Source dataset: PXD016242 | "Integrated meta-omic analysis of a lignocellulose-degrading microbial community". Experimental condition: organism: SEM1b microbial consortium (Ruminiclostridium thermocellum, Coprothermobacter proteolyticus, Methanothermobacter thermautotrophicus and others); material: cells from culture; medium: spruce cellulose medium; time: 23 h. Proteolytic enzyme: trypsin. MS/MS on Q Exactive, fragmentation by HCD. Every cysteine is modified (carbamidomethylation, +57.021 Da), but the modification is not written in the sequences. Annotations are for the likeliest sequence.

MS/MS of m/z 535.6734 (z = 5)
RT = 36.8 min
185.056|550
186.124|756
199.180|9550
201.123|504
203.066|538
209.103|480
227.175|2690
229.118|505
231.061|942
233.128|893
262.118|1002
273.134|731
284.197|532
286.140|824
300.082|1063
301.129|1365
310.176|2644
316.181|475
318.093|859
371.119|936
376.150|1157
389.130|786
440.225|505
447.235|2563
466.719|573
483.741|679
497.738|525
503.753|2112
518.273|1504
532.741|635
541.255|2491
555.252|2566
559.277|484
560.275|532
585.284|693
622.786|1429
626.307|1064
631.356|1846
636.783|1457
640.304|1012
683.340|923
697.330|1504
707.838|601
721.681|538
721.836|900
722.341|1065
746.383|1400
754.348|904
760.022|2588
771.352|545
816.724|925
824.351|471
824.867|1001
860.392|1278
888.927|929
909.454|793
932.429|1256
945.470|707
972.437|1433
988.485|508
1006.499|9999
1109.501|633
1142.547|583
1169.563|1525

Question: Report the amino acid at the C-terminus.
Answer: Lysine, written K.

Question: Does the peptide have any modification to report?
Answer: None to report.

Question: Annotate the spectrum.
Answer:
mz,ion
310.176,y2
447.235,y3
518.273,y4
631.356,y5
316.181,y5 2+
746.383,y6
909.454,y7
1006.499,y8
503.753,y8 2+
1169.563,y9
585.284,y9 2+
888.927,y14 2+
945.470,y15 2+
683.340,y17 3+
721.681,y18 3+
760.022,y19 3+
816.724,y21 3+
227.175,b2
284.197,b3
988.485,y8-H2O
199.180,a2
185.056,int(DS-H2O)
201.123,int(LD-CO)
203.066,int(DS)
209.103,int(AH)
229.118,int(LD)
231.061,int(DD)
273.134,int(HY-CO)
286.140,int(GLD)
300.082,int(DDS-H2O)
301.129,int(HY)
318.093,int(DDS)
376.150,int(PYD)
389.130,int(DDSA)
560.275,int(PYDLA)
697.330,int(PYDLAH)

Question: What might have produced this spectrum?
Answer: ILGLDDSALKNNNHYPYDLAHYK, confident, 99%

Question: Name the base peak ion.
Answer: The peak at m/z 1006.499 is y8: the last 8 residues (PYDLAHYK), charge 1+.

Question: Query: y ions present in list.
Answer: y2, y3, y4, y5, y6, y7, y8, y9, y14, y15, y17, y18, y19 and y21.